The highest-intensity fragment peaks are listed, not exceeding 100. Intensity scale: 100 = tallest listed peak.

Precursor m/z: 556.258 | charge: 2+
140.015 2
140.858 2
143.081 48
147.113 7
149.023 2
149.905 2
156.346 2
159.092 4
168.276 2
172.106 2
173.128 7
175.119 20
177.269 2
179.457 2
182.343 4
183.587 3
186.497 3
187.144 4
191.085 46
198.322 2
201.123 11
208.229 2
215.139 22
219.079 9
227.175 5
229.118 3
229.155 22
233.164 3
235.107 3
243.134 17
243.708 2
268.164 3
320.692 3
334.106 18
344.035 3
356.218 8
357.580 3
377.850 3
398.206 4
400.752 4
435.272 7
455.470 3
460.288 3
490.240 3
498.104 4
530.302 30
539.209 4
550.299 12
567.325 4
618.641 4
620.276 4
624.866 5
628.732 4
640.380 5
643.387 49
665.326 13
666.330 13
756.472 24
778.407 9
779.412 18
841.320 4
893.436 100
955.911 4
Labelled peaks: 175.12 (y1), 435.27 (y3), 550.30 (y4), 665.33 (y5), 778.41 (y6), 893.44 (y7), 219.08 (b2), 334.11 (b3), 191.09 (a2)
Peptide call: SMDIDDFIR
Assignment confidence: 99%
Chemical formula: C47H74N12O17S
Explained intensity: 37%
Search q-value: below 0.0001
Source protein: Dimethyladenosine transferase (Dimt1, Q9D0D4)
Protein's organism: Mus musculus
Measured neutral mass: 1110.501 Da
Order not fixed by the main ion series: S1-M2, F7-I8

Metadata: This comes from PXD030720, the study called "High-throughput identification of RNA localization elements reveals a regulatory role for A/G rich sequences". Derived from Mus musculus. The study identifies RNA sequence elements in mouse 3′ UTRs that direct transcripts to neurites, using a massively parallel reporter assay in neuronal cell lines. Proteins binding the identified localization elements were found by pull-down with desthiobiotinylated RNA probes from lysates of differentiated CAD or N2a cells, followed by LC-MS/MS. Digestion of the proteins employed trypsin. The experiment used Q Exactive HF as its mass spectrometer. Fragments with a clear isotope pattern were recalculated as singly charged ions.